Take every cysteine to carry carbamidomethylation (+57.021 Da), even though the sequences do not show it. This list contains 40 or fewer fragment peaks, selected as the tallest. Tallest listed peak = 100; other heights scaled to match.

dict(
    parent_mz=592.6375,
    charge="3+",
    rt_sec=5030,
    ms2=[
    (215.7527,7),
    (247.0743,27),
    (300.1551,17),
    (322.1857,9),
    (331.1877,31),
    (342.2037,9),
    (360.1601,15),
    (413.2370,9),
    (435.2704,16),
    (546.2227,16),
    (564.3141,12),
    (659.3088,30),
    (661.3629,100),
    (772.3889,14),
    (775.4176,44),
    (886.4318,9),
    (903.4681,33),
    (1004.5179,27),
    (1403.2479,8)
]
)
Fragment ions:
- 322.1857: y2 +FR
- 435.2704: y3 +L
- 564.3141: y4 +E
- 661.3629: y5 +P
- 331.1877: y5 2+
- 775.4176: y6 +N
- 903.4681: y7 +Q
- 1004.5179: y8 +T
- 247.0743: b2 +MD
- 360.1601: b3 +L
- 546.2227: b5 +AD
- 659.3088: b6 +L
- 772.3889: b7 +L
- 886.4318: y7-NH3
- 300.1551: internal-DLA
- 342.2037: internal-DLL
- 413.2370: internal-LADL
Rank 1: MDLADLLTQNPELFR, confident
Formula: C78H126N20O25S | Theoretical neutral mass: 1774.8924 Da | Precursor mass error: -1.0 ppm | Share of listed intensity explained: 96% | Backbone bonds with an ion: 11 of 14 | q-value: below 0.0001 | Protein match: Ubiquitin/ISG15-conjugating enzyme E2 L6 (UBE2L6, O14933)

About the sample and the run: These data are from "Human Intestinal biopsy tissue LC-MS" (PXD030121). The sample comes from Homo sapiens. Conditions of this sample: material: colon biopsy tissue; clinical group: severe ulcerative colitis; treatment: none (no infliximab history). The proteins had been digested by trypsin. Note that the data were acquired on Orbitrap Exploris 480 with HCD fragmentation.